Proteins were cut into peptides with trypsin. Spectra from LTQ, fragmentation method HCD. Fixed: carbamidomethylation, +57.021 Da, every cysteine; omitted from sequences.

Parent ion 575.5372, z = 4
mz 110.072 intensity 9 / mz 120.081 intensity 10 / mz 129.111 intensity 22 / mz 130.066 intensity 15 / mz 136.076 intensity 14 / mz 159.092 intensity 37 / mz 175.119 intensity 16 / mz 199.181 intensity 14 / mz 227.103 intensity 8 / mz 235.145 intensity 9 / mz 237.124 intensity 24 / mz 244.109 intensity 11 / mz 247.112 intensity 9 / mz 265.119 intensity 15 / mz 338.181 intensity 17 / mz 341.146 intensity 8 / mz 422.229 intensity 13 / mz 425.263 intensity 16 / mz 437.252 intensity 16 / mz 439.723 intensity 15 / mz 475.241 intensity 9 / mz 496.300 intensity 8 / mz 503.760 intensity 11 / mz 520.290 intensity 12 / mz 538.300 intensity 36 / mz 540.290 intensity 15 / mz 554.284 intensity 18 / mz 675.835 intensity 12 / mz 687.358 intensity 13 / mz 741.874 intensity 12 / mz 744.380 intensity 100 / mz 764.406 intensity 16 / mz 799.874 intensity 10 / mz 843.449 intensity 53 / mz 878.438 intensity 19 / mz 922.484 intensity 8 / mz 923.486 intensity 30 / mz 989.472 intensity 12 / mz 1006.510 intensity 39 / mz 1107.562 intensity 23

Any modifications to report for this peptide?
No, none to report.

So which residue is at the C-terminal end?
Arginine, R.

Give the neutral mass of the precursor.
First m/z − 1.00728, then × 4: 2298.120 Da.

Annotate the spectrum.
110.072 immonium H
120.081 immonium F
136.076 immonium Y
159.092 immonium W
175.119 y1+
227.103 int PE
237.124 int TY-CO
244.109 int GW
265.119 int TY
338.181 b3+
341.146 int PEN
422.229 y7++
425.263 y3+
437.252 b4+
439.723 b8++
475.241 b9++
520.290 b5-H2O+
538.300 b5+
540.290 y4+
554.284 y9++
675.835 y11++
687.358 y5+
744.380 y6+
843.449 y7+
878.438 b8+
989.472 b10-NH3+
1107.562 y9+

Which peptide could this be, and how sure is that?
VTHVTPENAGWTYVGFDLHR
Chance of being right: 0.99
Next best: none in contention

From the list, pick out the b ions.
b3, b4, b5, b8 and b9.

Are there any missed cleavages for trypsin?
None present.